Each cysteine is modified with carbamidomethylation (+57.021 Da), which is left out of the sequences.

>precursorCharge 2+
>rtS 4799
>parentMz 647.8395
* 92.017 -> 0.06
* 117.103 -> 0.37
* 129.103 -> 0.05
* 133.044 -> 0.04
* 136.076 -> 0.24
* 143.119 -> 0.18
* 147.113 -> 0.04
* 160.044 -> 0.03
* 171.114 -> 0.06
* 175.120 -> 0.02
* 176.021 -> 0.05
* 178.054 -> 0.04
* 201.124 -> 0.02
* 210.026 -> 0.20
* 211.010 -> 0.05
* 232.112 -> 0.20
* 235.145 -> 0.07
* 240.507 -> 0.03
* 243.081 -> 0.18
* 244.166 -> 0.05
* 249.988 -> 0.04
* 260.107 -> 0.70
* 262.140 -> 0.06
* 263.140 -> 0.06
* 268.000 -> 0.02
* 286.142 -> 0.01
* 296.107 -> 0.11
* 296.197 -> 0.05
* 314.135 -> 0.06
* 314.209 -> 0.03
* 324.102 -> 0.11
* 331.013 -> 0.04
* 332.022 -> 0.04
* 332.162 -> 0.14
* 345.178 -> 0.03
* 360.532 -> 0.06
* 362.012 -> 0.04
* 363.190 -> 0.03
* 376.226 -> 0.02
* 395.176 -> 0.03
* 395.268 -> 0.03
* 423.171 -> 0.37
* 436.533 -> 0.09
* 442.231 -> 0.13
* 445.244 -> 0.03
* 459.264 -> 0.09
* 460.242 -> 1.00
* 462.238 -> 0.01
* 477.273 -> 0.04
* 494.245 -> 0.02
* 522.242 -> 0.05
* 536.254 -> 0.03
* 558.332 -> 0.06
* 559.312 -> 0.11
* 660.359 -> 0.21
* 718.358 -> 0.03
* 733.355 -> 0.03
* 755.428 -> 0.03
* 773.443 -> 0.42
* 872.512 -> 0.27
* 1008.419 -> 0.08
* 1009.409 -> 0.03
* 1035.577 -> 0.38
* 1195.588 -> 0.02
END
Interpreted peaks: y1-H2O at 129.103, imm C(cam) at 133.044, imm Y at 136.076, y1 at 147.113, int(TV) at 201.124, a2 at 232.112, int(YV-CO) at 235.145, b2 at 260.107, y2 at 262.140, int(YV) at 263.140, int(CY-CO) at 296.107, int(VLT-H2O) at 296.197, int(PTD) at 314.135, int(VLT) at 314.209, int(CY) at 324.102, y3-H2O at 345.178, y3 at 363.190, int(YVL) at 376.226, a3 at 395.176, b3 at 423.171, y4-H2O at 442.231, y4 at 460.242, int(YVLT) at 477.273, a4 at 494.245, b4 at 522.242, int(CYVL) at 536.254, y5 at 559.312, y6 at 660.359, b6-H2O at 718.358, y7-H2O at 755.428, y7 at 773.443, y8 at 872.512, y9 at 1035.577
Putative IDs:
#1 VCYVLTVPTDK (confidence 99%)
Theoretical neutral mass: 1293.6639 Da; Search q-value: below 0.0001

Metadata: The digest was prepared with trypsin. For these measurements the instrument was Q Exactive.